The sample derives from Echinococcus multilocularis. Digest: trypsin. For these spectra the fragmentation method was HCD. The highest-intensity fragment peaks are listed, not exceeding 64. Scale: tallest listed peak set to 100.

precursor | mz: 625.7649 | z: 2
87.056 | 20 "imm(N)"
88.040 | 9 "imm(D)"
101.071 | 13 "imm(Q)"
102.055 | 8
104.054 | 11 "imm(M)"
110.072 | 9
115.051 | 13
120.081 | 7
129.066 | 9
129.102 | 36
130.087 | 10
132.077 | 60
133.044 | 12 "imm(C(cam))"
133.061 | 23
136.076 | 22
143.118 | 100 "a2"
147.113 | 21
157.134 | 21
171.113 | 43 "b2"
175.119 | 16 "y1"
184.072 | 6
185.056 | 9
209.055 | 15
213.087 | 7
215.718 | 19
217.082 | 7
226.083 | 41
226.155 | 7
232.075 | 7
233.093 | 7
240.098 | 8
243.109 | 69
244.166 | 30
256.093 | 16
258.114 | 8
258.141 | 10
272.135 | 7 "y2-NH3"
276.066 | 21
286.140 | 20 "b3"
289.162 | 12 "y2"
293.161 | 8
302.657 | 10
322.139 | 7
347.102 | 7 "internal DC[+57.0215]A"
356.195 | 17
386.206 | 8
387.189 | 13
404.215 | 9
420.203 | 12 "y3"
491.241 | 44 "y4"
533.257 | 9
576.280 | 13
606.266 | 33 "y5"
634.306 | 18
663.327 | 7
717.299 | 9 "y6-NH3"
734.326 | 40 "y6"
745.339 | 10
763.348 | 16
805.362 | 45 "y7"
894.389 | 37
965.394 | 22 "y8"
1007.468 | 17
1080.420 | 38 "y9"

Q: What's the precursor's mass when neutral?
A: Using (m/z − 1.00728) × 2, the mass is 1249.515 Da.

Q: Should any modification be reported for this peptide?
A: Affirmative: carbamidomethylation on C4.

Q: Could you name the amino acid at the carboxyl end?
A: R = arginine.

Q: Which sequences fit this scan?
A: AVDC[+57.0215]AQDAMNR (confidence 99%)
Looks chimeric with: NQIMETEQEK [z=2] - 147.113 [y1]; 243.109 [b2]; 356.195 [b3]; 404.215 [y3]; 533.257 [y4]; 634.306 [y5]; 763.348 [y6]; 894.389 [y7]; 1007.468 [y8]